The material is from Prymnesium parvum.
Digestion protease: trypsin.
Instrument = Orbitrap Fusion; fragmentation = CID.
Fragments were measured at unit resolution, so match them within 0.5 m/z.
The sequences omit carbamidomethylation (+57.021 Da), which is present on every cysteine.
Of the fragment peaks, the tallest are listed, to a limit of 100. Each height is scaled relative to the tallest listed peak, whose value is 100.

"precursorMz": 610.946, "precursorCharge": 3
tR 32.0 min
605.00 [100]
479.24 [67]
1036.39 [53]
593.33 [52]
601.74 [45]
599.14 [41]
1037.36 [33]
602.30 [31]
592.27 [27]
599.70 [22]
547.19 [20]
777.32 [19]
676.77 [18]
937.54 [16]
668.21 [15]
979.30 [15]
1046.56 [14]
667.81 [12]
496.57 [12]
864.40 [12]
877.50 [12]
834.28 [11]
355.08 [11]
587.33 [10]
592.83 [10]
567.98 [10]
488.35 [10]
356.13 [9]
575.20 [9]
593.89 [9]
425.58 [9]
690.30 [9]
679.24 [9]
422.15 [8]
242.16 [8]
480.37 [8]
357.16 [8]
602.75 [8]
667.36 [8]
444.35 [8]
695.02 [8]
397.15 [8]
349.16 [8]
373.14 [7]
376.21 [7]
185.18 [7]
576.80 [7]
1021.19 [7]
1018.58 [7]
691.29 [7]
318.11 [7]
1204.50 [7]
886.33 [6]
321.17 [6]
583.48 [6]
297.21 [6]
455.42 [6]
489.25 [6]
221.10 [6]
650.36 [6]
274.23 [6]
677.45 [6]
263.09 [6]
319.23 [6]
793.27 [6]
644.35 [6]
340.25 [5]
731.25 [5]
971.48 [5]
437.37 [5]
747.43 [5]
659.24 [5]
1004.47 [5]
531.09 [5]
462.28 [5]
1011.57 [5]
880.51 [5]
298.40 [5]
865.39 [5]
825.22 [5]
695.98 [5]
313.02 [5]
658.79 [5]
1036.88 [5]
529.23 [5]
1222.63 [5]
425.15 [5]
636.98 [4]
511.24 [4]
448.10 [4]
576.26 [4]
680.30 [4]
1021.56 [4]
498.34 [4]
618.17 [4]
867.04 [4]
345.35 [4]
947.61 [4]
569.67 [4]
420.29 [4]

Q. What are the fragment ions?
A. 422.15 is y3 +CSR | 479.24 is y4 +G | 592.27 is y5 +L | 679.24 is y6 +S | 793.27 is y7 +N | 880.51 is y8 +S | 937.54 is y9 +G | 1036.39 is y10 +V | 599.14 is y11++ +C | 667.36 is y12++ +H | 242.16 is b2 +QL | 498.34 is b4 +QQ | 576.80 is b10++ | 676.77 is b12++ +SL | 575.20 is y5-NH3 | 777.32 is b6-H2O | 877.50 is b7-NH3 | 567.98 is b10-H2O++ | 605.00 is parent-H2O+++ | 480.37 is y4 13C | 576.26 is y5-NH3 13C | 680.30 is y6 13C

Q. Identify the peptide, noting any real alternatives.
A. QLQQHCVGSNSLGCSR, probability 0.99

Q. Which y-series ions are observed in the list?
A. y3, y4, y5, y6, y7, y8, y9, y10, y11 and y12.